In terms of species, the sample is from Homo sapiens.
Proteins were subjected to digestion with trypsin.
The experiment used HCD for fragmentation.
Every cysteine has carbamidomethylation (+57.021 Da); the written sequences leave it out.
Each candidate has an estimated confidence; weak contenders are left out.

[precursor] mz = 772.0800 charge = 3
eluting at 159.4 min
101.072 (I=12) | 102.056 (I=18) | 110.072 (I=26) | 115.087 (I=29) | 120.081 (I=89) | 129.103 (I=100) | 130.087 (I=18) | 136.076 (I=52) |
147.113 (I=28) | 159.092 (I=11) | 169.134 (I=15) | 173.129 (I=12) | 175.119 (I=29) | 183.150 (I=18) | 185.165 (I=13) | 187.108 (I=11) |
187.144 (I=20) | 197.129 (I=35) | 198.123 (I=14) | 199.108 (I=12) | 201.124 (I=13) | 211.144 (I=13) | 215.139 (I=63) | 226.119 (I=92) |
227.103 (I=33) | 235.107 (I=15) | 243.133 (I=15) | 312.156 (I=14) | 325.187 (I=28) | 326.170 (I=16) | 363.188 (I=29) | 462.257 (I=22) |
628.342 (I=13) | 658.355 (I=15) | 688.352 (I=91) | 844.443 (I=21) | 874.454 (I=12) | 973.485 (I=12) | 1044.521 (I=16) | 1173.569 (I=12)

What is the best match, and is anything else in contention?
ELPQVSFVKLEAEGVPEVSEK
Probability correct: 99%

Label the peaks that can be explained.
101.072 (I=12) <immonium Q> | 102.056 (I=18) <a1> | 110.072 (I=26) <unknown> | 115.087 (I=29) <unknown> | 120.081 (I=89) <immonium F> | 129.103 (I=100) <y1-H2O> | 130.087 (I=18) <y1-NH3> | 136.076 (I=52) <unknown> |
147.113 (I=28) <y1> | 159.092 (I=11) <unknown> | 169.134 (I=15) <int VP-CO> | 173.129 (I=12) <unknown> | 175.119 (I=29) <unknown> | 183.150 (I=18) <int LP-CO> | 185.165 (I=13) <unknown> | 187.108 (I=11) <int VS> |
187.144 (I=20) <unknown> | 197.129 (I=35) <int VP> | 198.123 (I=14) <int PQ-CO> | 199.108 (I=12) <int PE-CO> | 201.124 (I=13) <unknown> | 211.144 (I=13) <int LP> | 215.139 (I=63) <a2> | 226.119 (I=92) <int PQ> |
227.103 (I=33) <int PE> | 235.107 (I=15) <int SF> | 243.133 (I=15) <b2> | 312.156 (I=14) <unknown> | 325.187 (I=28) <int PQV> | 326.170 (I=16) <int VPE> | 363.188 (I=29) <y3> | 462.257 (I=22) <y4> |
628.342 (I=13) <unknown> | 658.355 (I=15) <int PQVSFV> | 688.352 (I=91) <y6> | 844.443 (I=21) <y8> | 874.454 (I=12) <y16(2+)> | 973.485 (I=12) <y9> | 1044.521 (I=16) <y10> | 1173.569 (I=12) <y11>